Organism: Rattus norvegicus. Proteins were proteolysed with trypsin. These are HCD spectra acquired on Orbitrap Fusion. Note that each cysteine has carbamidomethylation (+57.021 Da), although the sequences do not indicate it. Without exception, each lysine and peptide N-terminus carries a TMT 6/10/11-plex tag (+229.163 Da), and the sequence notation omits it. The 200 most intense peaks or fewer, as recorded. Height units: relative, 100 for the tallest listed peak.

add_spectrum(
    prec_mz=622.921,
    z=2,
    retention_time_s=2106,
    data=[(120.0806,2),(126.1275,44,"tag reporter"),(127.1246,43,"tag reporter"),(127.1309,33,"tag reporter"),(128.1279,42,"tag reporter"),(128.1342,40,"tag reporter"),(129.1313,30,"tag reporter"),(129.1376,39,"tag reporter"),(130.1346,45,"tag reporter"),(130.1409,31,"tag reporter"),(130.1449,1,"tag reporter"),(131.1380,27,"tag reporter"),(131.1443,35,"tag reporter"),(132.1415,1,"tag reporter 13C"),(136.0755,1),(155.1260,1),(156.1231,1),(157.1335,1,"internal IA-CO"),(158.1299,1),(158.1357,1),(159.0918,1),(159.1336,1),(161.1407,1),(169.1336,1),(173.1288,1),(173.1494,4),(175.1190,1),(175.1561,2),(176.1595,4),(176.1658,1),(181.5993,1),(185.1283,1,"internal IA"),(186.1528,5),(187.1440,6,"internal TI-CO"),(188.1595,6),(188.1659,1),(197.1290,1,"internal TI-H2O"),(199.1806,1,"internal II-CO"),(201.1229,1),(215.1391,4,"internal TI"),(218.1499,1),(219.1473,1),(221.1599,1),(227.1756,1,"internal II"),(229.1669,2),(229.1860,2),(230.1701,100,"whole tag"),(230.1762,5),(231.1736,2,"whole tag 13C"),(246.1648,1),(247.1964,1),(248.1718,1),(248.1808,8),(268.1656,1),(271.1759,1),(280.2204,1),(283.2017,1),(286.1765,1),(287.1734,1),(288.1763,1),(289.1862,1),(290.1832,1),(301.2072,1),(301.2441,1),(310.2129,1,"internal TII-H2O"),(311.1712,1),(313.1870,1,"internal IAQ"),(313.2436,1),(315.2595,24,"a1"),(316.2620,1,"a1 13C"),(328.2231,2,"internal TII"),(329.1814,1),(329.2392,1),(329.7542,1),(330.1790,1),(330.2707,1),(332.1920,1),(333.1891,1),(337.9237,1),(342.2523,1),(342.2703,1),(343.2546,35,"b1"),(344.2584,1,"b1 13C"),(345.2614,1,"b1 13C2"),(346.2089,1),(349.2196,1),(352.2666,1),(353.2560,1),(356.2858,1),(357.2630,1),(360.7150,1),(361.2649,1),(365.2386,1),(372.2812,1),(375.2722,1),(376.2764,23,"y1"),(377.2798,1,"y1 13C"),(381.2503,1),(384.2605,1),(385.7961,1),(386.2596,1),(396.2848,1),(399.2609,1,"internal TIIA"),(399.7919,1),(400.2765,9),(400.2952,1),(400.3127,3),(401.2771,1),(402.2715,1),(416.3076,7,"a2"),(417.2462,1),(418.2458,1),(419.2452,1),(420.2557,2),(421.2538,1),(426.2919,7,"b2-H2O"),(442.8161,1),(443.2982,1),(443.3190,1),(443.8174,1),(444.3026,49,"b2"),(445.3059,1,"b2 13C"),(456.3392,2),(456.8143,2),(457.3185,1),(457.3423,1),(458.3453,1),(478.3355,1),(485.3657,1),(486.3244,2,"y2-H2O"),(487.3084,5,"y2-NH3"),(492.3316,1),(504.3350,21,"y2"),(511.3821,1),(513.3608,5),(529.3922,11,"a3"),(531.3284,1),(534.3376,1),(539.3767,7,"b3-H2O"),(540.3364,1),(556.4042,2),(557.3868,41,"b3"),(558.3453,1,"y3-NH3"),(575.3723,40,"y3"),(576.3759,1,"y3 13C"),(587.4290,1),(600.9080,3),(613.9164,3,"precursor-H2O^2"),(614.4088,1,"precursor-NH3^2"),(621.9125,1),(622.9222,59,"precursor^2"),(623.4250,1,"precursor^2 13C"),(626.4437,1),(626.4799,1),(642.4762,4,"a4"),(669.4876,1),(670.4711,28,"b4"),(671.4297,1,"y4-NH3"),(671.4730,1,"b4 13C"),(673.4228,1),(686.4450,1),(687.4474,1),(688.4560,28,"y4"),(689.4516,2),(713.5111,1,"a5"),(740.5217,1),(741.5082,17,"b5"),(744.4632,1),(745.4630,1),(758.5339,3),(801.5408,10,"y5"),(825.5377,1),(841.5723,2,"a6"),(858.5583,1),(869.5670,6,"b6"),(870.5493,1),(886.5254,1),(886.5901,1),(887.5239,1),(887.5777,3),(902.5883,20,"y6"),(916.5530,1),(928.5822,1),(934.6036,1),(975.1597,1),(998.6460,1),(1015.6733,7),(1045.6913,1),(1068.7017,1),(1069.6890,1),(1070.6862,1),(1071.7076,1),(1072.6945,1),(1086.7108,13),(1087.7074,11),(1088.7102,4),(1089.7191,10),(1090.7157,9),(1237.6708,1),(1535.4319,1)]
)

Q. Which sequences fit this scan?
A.
1) LTIIAQK [99%]

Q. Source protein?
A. Stalled ribosome sensor GCN1 (Gcn1, F1LRI5), residues 353 to 359; number of other genes with the same peptide: 1.